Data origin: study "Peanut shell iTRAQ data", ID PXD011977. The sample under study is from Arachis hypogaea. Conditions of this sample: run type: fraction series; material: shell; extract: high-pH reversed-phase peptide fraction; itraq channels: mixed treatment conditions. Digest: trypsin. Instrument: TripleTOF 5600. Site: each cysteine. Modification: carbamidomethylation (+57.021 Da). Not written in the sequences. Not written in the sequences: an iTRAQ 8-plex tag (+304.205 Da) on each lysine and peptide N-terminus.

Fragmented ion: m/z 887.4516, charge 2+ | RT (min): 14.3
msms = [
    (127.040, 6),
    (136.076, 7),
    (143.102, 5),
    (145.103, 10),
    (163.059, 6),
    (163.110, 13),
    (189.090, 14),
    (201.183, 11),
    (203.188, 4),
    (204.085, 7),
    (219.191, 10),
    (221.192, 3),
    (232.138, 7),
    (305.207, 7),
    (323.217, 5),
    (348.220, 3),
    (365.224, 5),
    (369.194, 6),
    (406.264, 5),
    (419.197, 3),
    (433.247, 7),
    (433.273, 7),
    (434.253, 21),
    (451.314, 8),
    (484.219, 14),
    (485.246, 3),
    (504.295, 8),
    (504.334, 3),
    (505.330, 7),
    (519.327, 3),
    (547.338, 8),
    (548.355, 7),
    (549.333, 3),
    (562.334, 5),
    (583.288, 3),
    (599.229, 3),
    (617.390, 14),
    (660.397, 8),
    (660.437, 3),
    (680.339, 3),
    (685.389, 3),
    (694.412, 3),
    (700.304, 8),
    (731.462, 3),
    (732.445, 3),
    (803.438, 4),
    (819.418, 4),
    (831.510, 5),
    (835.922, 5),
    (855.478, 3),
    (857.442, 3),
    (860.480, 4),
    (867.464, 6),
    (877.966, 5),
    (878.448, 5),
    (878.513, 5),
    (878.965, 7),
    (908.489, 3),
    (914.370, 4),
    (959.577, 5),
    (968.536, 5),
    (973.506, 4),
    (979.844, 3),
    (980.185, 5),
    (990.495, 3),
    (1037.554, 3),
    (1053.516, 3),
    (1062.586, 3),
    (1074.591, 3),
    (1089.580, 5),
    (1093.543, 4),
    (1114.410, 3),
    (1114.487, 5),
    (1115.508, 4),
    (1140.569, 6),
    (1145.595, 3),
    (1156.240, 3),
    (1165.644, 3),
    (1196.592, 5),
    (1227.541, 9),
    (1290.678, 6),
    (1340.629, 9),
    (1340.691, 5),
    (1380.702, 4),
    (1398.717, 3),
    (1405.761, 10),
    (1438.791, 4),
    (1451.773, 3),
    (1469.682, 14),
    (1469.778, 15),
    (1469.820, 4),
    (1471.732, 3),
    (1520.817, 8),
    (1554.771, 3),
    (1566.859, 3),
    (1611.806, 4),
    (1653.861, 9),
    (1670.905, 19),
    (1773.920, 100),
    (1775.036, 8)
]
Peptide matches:
* EIIAEVDTDHDGR: almost certain, 98%
PTMs: only the fixed ones | Molecular formula: C67[13C]7H120N21[15N]O28 | Theoretical neutral mass: 1772.8848 Da | Mass error: +2.2 ppm | Intensity explained: 16% | Bonds covered: 8 of 12 | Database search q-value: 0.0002 | Observed mass: 1772.889 Da | Residues whose order the peaks leave open: E5-V6, T8-D9, H10-D11, G12-R13
Fragment matches:
m/z 434.253: b1
m/z 484.219: y4
m/z 1340.629: y12
m/z 1227.541: y11
m/z 547.338: b2
m/z 700.304: y6
m/z 232.138: y2
m/z 1290.678: b9
m/z 1114.487: y10
m/z 406.264: a1
m/z 959.577: b6
m/z 878.448: prec-H2O^2+
m/z 731.462: b4
m/z 1074.591: b7